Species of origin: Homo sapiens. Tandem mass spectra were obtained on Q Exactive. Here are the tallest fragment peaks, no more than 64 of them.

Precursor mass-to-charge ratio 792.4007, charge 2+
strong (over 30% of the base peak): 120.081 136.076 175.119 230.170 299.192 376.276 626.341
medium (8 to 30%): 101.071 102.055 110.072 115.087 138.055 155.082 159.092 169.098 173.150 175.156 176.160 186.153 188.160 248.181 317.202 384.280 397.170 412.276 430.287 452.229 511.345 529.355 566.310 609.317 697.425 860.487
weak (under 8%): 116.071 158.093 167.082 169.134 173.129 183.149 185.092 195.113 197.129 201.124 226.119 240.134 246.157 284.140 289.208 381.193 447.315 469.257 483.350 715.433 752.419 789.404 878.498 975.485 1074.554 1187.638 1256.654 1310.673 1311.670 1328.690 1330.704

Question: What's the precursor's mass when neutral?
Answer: The value is 1582.787 Da, the product of (m/z − 1.00728) and 2.

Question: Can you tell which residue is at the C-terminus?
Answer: R = arginine.

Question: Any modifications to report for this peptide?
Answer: Yes, it is modified: a TMT 6/10/11-plex tag on the N-terminus and phosphorylation on S1.

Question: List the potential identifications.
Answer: (tmt)-S(ph)IVWYPPWAR
Reliability: 0.99

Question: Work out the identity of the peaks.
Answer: 230.170 = whole tag, 136.076 = immonium Y, 175.119 = y1, 626.341 = y5, 412.276 = b2-98, 159.092 = immonium W, 609.317 = b3, 511.345 = b3-98, 397.170 = b1, 452.229 = int. PPWA, 860.487 = b5-98, 697.425 = b4-98, 975.485 = y7, 789.404 = y6, 246.157 = y2, 158.093 = y1-17, 1187.638 = y9, 1074.554 = y8, 381.193 = int. PPW

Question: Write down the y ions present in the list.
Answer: y1, y2, y5, y6, y7, y8 and y9.

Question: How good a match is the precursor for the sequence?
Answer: Against the calculated m/z of 792.4023, the error is -2.0 ppm.